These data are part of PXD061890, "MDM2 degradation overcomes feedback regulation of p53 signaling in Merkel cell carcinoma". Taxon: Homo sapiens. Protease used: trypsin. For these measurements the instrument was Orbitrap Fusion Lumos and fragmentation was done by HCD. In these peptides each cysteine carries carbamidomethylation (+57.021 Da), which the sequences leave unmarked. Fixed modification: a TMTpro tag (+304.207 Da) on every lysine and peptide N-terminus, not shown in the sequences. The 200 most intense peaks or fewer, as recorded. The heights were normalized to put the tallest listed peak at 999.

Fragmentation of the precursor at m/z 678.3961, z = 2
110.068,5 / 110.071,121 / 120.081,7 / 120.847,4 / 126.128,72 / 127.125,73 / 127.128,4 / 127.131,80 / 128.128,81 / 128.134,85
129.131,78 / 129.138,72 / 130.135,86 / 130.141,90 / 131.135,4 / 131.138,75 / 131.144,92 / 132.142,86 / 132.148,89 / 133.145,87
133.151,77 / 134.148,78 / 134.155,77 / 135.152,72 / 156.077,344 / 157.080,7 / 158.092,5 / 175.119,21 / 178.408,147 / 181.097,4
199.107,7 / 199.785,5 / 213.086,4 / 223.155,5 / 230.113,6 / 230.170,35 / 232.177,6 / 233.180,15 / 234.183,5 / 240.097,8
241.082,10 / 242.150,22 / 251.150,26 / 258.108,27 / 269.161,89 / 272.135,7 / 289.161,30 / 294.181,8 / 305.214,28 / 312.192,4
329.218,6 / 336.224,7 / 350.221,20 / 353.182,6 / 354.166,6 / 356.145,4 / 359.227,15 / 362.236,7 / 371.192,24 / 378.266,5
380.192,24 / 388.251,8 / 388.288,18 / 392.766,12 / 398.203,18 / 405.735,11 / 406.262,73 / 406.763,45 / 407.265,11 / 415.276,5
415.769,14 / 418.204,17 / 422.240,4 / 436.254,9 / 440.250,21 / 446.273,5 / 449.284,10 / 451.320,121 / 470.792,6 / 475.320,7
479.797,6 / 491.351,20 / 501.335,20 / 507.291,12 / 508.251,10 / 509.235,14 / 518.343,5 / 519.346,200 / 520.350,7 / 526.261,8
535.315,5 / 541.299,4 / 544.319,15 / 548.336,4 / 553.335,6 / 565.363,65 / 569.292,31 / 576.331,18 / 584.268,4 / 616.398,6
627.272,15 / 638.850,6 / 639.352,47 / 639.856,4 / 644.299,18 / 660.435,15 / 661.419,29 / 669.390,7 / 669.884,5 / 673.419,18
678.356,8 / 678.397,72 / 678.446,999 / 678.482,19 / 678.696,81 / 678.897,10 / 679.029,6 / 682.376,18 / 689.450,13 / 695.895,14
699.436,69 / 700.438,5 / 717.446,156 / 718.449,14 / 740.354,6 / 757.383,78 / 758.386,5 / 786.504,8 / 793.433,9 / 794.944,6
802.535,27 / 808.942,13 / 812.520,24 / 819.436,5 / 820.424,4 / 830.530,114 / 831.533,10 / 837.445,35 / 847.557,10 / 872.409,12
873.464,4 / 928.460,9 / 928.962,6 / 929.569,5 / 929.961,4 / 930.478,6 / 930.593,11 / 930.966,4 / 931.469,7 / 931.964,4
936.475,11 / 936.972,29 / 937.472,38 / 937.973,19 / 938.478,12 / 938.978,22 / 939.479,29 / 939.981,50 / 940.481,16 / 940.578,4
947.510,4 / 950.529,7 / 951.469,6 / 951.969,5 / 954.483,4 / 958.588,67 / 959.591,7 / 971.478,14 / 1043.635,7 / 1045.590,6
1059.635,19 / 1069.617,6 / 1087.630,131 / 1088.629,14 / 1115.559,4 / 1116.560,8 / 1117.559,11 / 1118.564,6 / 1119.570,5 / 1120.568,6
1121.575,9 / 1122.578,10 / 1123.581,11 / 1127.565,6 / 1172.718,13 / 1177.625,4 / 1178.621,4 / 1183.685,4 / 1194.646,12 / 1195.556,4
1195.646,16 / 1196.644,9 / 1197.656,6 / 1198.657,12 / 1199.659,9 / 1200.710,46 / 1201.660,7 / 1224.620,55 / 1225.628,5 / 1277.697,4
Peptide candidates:
- TLPTLQELH: very strong, 99%
Molecular formula: C55[13C]7H103N13[15N]2O18
Bond coverage: 8 of 8
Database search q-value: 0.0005
From protein: Ribonuclease inhibitor (RNH1, P13489)
Protein's organism: Homo sapiens
Termini: one end was not made by the enzyme
Ions assigned: 110.07 immonium H; 126.13 reporter; 127.13 reporter; 127.13 reporter; 127.13 reporter; 128.13 reporter; 128.13 reporter; 129.13 reporter; 129.14 reporter; 130.14 reporter; 130.14 reporter; 131.14 reporter; 131.14 reporter; 131.14 reporter; 132.14 reporter; 132.15 reporter; 133.15 reporter; 133.15 reporter; 134.15 reporter; 134.16 reporter; 135.15 reporter; 156.08 y1+; 157.08 y1+ isotope; 181.10 internal PT-H2O; 199.11 internal PT; 230.11 internal QE-CO; 240.10 internal QE-H2O; 242.15 internal LQ; 251.15 y2-H2O+; 258.11 internal QE; 269.16 y2+; 294.18 internal LPT-H2O; 305.21 tag ion; 312.19 internal LPT; 353.18 internal LQE-H2O; 371.19 internal LQE; 378.27 a1+; 380.19 y3-H2O+; 398.20 y3+; 406.26 b1+; 407.27 b1+ isotope; 440.25 internal PTLQ; 491.35 a2+; 501.34 b2-H2O+; 508.25 y4-H2O+; 509.24 y4-NH3+; 519.35 b2+; 520.35 b2+ isotope; 526.26 y4+; 569.29 internal PTLQE; 616.40 b3+; 639.35 y5+; 669.39 prec-H2O++; 678.40 prec++; 682.38 internal PTLQEL; 689.45 a4+; 699.44 b4-H2O+; 700.44 b4-H2O+ isotope; 717.45 b4+; 718.45 b4+ isotope; 802.54 a5+; 812.52 b5-H2O+; 819.44 y7-H2O+; 820.42 y7-NH3+; 830.53 b5+; 831.53 b5+ isotope; 837.45 y7+; 930.59 a6+; 940.58 b6-H2O+; 950.53 y8+; 958.59 b6+; 959.59 b6+ isotope; 1059.64 a7+; 1069.62 b7-H2O+; 1087.63 b7+; 1088.63 b7+ isotope; 1172.72 a8+; 1183.69 b8-NH3+; 1200.71 b8+